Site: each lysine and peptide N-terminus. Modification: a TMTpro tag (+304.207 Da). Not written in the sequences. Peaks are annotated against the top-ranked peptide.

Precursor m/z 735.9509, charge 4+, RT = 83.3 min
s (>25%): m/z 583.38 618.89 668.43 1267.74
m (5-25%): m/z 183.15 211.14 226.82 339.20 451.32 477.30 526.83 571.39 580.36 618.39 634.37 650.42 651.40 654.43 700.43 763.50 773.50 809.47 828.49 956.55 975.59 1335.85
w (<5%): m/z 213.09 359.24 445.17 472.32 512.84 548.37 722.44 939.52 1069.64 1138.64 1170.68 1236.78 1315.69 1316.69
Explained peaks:
359.24	y3+ +LAR
472.32	y4+ +I
571.39	y5+ +V
700.43	y6+ +E
828.49	y7+ +Q
956.55	y8+ +Q
1069.64	y9+ +L
1170.68	y10+ +T
1267.74	y11+ +P
634.37	y11++
477.30	b3++ +KSE
526.83	b4++ +V
583.38	b5++ +L
1236.78	b6+ +A
618.89	b6++
1335.85	b7+ +V
668.43	b7++
773.50	b9++ +PL
939.52	y8-NH3+
183.15	int PL-CO
211.14	int PL
339.20	int PLQ
Plausible peptides:
- KSEVLAVPLQPTLQQEVILAR, 0.99
Modifications: only the fixed ones; Chemical formula: C121[13C]14H232N30[15N]4O37; Precursor mass error: +2.6 ppm; Share of listed intensity explained: 74%; Backbone bonds with an ion: 15 of 20; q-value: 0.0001; Stretches of unproven order: K1-E3, P8-L9, L19-R21

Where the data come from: The proteins were cleaved with trypsin. Spectrometer: Orbitrap Fusion Lumos.